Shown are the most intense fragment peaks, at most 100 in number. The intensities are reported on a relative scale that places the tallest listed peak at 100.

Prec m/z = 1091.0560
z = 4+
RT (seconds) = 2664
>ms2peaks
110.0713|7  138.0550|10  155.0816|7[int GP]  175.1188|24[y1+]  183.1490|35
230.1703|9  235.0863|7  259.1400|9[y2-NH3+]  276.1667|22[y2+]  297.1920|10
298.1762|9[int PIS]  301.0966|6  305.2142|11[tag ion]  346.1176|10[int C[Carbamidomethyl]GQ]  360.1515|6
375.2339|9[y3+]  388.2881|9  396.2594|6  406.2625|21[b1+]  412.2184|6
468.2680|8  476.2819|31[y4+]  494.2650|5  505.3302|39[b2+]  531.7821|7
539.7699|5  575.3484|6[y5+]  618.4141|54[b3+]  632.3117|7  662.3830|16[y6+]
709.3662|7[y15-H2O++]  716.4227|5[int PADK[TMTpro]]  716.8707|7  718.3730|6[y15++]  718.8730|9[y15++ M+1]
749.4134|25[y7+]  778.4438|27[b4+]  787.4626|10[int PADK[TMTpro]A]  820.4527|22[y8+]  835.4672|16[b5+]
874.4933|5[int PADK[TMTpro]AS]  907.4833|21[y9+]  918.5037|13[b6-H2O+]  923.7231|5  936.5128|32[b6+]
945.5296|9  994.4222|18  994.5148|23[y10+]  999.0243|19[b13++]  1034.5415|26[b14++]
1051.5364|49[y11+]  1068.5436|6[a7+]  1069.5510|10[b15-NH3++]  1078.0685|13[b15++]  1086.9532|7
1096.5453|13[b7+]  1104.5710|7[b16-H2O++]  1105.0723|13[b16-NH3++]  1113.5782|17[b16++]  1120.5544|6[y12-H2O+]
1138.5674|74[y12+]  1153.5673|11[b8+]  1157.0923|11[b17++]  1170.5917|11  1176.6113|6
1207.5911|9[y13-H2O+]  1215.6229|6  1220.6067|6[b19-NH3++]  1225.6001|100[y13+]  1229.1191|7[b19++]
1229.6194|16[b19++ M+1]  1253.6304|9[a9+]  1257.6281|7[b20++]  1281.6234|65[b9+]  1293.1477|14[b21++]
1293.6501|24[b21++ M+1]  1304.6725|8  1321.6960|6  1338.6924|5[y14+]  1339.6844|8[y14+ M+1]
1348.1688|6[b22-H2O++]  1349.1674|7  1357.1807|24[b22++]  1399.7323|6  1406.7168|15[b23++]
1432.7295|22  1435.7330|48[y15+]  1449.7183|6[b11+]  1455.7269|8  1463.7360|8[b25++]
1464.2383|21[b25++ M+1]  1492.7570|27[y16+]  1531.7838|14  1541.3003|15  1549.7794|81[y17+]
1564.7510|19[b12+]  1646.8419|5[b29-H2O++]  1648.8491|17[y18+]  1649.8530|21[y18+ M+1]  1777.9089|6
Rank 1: [TMTpro]-TVLC[Carbamidomethyl]GTC[Carbamidomethyl]GQPADK[TMTpro]ASASGSGAQVGGPISSGSSASSVTVTR
ID confidence: 99%
Molecular formula: C166[13C]14H304N50[15N]4O66S2 | Monoisotopic mass: 4360.1884 Da | Intensity explained: 81% | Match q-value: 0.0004 | Measured neutral mass: 4360.195 Da | Order taken from the database: P10-A11, G18-S19

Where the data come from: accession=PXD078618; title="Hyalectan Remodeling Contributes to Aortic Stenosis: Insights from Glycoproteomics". The sample is from Homo sapiens. Experimental condition: material: aortic valve leaflet; extract: guanidine HCl extract, glycopeptide enriched (HILIC-Z); multiplexed groups: control valve, noncalcified and calcified regions of diseased valve, pooled reference. The peptides result from digestion with trypsin. Precursors were fragmented using HCD; instrument: Orbitrap Ascend.